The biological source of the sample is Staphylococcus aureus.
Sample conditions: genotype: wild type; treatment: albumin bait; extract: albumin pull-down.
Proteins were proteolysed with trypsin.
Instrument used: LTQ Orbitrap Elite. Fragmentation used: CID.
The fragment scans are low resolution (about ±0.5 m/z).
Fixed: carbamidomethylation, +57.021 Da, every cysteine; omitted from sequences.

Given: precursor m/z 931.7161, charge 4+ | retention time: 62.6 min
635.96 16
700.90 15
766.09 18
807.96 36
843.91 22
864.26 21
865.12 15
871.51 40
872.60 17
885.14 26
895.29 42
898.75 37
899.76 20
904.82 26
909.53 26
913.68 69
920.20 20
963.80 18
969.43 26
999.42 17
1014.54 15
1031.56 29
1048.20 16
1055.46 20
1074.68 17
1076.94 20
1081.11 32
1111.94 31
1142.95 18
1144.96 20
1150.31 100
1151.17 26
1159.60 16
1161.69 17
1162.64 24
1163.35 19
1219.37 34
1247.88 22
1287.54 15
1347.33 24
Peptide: no confident match
Observed mass: 3722.835 Da